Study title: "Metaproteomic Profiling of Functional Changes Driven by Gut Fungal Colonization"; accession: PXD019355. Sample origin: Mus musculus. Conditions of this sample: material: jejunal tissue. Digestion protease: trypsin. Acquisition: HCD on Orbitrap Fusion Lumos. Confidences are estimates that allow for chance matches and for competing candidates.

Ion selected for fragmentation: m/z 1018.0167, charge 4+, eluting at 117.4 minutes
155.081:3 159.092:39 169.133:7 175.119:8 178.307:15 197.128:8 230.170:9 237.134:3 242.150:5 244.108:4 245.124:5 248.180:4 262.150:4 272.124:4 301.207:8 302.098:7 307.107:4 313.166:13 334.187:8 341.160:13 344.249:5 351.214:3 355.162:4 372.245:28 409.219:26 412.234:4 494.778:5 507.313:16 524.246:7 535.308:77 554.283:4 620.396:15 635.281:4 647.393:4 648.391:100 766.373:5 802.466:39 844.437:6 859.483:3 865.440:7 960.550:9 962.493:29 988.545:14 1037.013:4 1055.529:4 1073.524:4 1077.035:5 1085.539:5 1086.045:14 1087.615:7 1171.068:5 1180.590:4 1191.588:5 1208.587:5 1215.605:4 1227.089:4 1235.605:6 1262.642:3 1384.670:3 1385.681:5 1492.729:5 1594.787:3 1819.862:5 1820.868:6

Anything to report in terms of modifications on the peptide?
Yes. The peptide carries the following: a TMT 6/10/11-plex tag on the N-terminus.

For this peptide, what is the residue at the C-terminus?
The residue is arginine (R).

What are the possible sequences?
#1 [+229.1629]-AAYIPGWVVDGEIQGNPPRPETTEATQPVLEDFSR (prob. 99%)

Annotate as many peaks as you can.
[(175.119, "y1+"), (262.150, "y2+"), (409.219, "y3+"), (524.246, "y4+"), (766.373, "y6+"), (865.440, "y7+"), (962.493, "y8+"), (1262.642, "y11+"), (1492.729, "y13+"), (1819.862, "y16+"), (1037.013, "y18++"), (1085.539, "y19++"), (1171.068, "y21++"), (1384.670, "y25++"), (301.207, "b1+"), (372.245, "b2+"), (535.308, "b3+"), (648.391, "b4+"), (802.466, "b6+"), (988.545, "b7+"), (1087.615, "b8+"), (245.124, "y2-NH3+"), (635.281, "y5-H2O+"), (1073.524, "y9-NH3+"), (1077.035, "y19-NH3++"), (344.249, "a2+"), (507.313, "a3+"), (620.396, "a4+"), (960.550, "a7+"), (155.081, "internal PG"), (169.133, "internal PV-CO"), (197.128, "internal PV"), (242.150, "internal IQ"), (244.108, "internal GW"), (272.124, "internal VDG"), (302.098, "internal DGE"), (341.160, "internal PGW"), (351.214, "internal PPR"), (554.283, "internal PVLED"), (159.092, "W immonium"), (230.170, "cleaved tag"), (1820.868, "y16+ isotope")]